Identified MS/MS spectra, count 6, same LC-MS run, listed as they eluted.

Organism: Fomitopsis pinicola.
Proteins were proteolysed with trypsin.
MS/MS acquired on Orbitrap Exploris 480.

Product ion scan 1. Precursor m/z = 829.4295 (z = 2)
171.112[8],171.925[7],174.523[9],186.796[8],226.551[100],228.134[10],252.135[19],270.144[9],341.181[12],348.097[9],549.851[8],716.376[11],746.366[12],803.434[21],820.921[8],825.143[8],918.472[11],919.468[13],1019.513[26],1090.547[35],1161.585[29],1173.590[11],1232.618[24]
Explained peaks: 1090.55 (y10), 1161.59 (y11), 1019.51 (y9), 1232.62 (y12), 803.43 (y7), 252.14 (int. PTA-H2O), 919.47 (y8 iso1), 341.18 (int. PTAA), 918.47 (y8), 228.13 (b2), 270.14 (int. PTA), 820.92 (precursor-NH3 2+)
Hits:
  LNPTAAATDSVNLQSR 0.90
Monoisotopic mass: 1656.8431 Da

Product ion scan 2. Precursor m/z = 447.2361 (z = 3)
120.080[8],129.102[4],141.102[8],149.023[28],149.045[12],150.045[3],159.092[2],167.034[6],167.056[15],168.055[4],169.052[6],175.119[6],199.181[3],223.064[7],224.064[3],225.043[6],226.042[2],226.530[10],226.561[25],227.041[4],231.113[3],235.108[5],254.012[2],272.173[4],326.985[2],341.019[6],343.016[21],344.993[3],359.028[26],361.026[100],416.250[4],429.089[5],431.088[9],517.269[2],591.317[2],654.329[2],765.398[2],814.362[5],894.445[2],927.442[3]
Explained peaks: 175.12 (y1), 814.36 (y6), 272.17 (a2), 927.44 (y7), 517.27 (y4), 159.09 (Imm-W), 654.33 (y5)
Hits:
  LWLIC[Carbamidomethyl]HNLDR 0.90
Monoisotopic mass: 1338.6867 Da

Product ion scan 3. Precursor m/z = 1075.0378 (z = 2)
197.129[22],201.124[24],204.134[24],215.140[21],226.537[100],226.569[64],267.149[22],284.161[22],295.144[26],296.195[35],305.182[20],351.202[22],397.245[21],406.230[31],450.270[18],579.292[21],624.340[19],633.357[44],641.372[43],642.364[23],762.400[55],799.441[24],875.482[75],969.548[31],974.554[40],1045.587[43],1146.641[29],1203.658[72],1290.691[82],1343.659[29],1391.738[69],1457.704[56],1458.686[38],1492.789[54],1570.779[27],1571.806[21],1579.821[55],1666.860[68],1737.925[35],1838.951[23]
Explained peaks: 1457.70 (y15), 641.37 (y6), 969.55 (y10), 1343.66 (y14), 1570.78 (y16), 295.14 (b2), 799.44 (y8), 267.15 (a2), 579.29 (b5), 624.34 (y6-NH3)
Hits:
  FFVNAINGSDDGLGTPQGALR 0.90
Monoisotopic mass: 2148.0600 Da

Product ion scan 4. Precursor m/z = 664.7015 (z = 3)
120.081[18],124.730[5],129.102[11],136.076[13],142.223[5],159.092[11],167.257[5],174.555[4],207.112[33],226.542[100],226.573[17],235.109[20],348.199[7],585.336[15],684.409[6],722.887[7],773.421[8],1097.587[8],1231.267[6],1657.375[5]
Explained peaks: 207.11 (a2), 235.11 (b2), 120.08 (Imm-F), 585.34 (y5), 1097.59 (y10), 773.42 (y14 2+), 722.89 (y13 2+), 684.41 (y6)
Hits:
  SFLVTPLHALNDVPEALR 0.90
Monoisotopic mass: 1991.0840 Da

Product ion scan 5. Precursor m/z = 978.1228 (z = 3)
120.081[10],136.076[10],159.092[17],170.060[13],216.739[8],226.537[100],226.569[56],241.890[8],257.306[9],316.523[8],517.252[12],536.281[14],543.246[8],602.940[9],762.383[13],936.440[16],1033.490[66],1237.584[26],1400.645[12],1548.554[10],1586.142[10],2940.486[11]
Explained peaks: 1033.49 (y9), 1237.58 (y11), 159.09 (Imm-W), 936.44 (y8), 536.28 (y4), 762.38 (y6), 517.25 (y9 2+), 1400.65 (y12), 120.08 (Imm-F), 136.08 (Imm-Y)
Hits:
  WPNTAYAIHDYSLYGFPSSPEPYTR 0.90
Monoisotopic mass: 2931.3504 Da

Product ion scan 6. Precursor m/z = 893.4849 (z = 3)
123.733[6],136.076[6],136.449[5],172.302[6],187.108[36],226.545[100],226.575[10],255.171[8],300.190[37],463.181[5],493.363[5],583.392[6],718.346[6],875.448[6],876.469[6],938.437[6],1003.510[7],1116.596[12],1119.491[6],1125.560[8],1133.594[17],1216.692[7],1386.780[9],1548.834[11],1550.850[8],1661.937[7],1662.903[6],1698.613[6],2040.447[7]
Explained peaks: 300.19 (b3), 187.11 (b2), 1133.59 (y21 2+), 1116.60 (y10), 1548.83 (y14), 1003.51 (y9), 1661.94 (y15), 136.08 (Imm-Y), 875.45 (b8), 463.18 (int. PYSD)
Hits:
  SVLLPYSDAALYGIVIQGADTERVK 0.90
Monoisotopic mass: 2677.4327 Da